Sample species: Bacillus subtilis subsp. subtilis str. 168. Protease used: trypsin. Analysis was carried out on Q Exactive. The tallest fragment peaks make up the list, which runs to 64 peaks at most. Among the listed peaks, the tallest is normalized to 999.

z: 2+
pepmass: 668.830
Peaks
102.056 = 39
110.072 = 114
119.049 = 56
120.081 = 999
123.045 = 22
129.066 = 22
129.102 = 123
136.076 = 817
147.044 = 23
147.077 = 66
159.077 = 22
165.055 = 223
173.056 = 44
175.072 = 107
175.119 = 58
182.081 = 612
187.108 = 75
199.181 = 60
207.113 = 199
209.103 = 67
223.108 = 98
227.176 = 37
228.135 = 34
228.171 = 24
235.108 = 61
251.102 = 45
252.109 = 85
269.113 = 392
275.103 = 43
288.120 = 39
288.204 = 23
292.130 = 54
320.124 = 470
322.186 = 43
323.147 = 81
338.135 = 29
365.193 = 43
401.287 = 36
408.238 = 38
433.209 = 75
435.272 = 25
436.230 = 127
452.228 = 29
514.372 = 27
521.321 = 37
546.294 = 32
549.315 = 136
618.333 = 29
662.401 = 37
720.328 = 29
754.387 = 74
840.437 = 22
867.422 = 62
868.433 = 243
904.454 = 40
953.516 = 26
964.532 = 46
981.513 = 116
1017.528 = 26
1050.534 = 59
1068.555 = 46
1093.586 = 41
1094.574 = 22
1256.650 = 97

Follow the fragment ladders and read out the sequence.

Precursor m/z 668.830 at 2+ works out to 1335.645 Da neutral mass.

The y-ion series, read from the C-terminus, with a start of 19.018 (water plus a proton):
y1 182.081: +163.063 = Y
y2 269.113: +87.032 = S
y 720.328: +451.215 = a gap of unknown composition
y 904.454: +184.126 = a gap, perhaps A + L/I
y 1017.528: +113.074 = L/I
From the final y ion to the whole peptide (MH+): 319.12 = a gap of unknown composition

b ions, from the N-terminus, starting at a proton (1.007):
b2 173.056: +172.049 = a gap, perhaps D + G
b3 320.124: +147.068 = F
b4 433.209: +113.085 = L/I
b5 546.294: +113.085 = L/I
b7 754.387: +208.093 = a gap, perhaps A + H
b8 868.433: +114.046 = N
b9 981.513: +113.080 = L/I
b10 1068.555: +87.042 = S
Going from the last b ion to the whole peptide (MH+ minus water): 250.09 = a gap, perhaps C + F, or S + Y

Between the cleavages of b 546.294 and y 720.328, by the precursor mass: 71.04 = A
Between the cleavages of b 754.387 and y 720.328, by the precursor mass: 137.05 = H

Combined: <172.049>FLLAHNLSSY. These steps give only the mass of each gap. L is written for L/I.

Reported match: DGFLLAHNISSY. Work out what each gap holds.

The gap of 172.049 is DG, calculated 172.048.
The peptide's calculated mass is 1335.646 Da.

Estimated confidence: 99%
Peak labels: 110.07 imm. H; 120.08 imm. F; 136.08 imm. Y; 147.08 SS-CO internal; 173.06 b2; 175.07 SS internal; 182.08 y1; 199.18 LL-CO internal; 209.10 AH internal; 227.18 LL internal; 228.14 NI internal; 251.10 y2-H2O; 252.11 HN internal; 269.11 y2; 292.13 a3; 320.12 b3; 322.19 LAH internal; 323.15 AHN internal; 338.14 y3-H2O; 365.19 HNI internal; 433.21 b4; 435.27 LLAH internal; 436.23 LAHN internal; 452.23 HNIS internal; 546.29 b5; 720.33 y6; 754.39 b7; 840.44 a8; 868.43 b8; 904.45 y8; 953.52 a9; 981.51 b9; 1017.53 y9; 1050.53 b10-H2O; 1068.56 b10